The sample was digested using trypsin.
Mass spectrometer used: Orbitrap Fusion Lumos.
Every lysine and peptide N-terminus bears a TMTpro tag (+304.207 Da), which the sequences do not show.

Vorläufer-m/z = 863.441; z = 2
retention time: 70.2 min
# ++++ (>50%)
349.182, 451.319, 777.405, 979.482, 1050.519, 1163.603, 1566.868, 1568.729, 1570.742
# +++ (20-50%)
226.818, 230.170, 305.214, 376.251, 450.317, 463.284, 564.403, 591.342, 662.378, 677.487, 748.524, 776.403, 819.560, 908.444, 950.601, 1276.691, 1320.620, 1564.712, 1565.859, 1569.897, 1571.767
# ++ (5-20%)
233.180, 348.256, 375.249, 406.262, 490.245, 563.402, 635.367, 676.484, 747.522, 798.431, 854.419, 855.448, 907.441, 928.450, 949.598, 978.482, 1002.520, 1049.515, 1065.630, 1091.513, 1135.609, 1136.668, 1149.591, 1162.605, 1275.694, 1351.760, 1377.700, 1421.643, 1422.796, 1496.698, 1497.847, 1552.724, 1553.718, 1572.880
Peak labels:
349.182 → y3 +SSR
928.450 → y8
1091.513 → y9 +Y
1320.620 → y11 +TQ
406.262 → b1 +T
635.367 → b3 +TQ
798.431 → b4 +Y
855.448 → b5 +G
1002.520 → b6 +F
1149.591 → b7 +F
1377.700 → b9 +ID
305.214 → intact tag
Assignment: TTQYGFFIDSSR, 90%
Mods: only the fixed ones; Formula: C72[13C]7H117N17[15N]2O24; Share of listed intensity explained: 13%; Backbone bonds with an ion: 7 of 11; Observed mass: 1724.867 Da
Another precursor seems to contribute: ASQADMAALIK, 2+, precursor 864.00. Ions: y1 451.319, b2 463.284, y2 564.403, b3 591.342, b4 662.378, y3 677.487, y4 748.524, b5 777.405, y5 819.560, b6 908.444, y6 950.601, b7 979.482, b8 1050.519, y7 1065.630, y8 1136.668, b9 1163.603, b10 1276.691, y10 1351.760